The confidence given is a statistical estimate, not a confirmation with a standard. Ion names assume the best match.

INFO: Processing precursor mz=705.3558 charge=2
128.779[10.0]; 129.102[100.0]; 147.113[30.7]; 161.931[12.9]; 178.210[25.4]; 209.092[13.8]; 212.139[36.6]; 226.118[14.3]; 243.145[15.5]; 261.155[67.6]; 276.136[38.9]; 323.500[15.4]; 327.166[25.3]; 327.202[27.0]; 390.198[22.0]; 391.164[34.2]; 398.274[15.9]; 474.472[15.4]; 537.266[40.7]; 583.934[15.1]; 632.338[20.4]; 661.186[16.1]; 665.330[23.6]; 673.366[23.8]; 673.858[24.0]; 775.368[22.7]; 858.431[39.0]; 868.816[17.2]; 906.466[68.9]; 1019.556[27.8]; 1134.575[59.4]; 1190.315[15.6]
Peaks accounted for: 147.11 = y1 +K; 261.16 = y2 +N; 390.20 = y3 +E; 537.27 = y4 +F; 665.33 = y5 +Q; 906.47 = y7 +LQ; 1019.56 = y8 +L; 1134.58 = y9 +D; 276.14 = b2 +M(ox)K; 391.16 = b3 +D; 129.10 = y1-H2O; 243.15 = y2-H2O; 775.37 = y6-H2O; 212.14 = b2-CH4SO; 327.17 = b3-CH4SO
Candidate: M(ox)KDLLQQFENK (0.99)
Modified residues: oxidation on M1; Error: -3.5 ppm; Bond coverage: 8 of 10; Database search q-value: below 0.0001; Protein: Glu/Leu/Phe/Val dehydrogenase, C terminal (Fjoh_0457, A5FMS4); Taxon: Flavobacterium johnsoniae; Order not fixed by the main ion series: M1-K2, L5-Q6

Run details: The sample comes from Flavobacterium johnsoniae UW101. Experimental condition: strain: UW101; extract: SDS-PAGE gel bands, trypsin digest. Proteolysis: trypsin. Spectrometer: Orbitrap Fusion Lumos.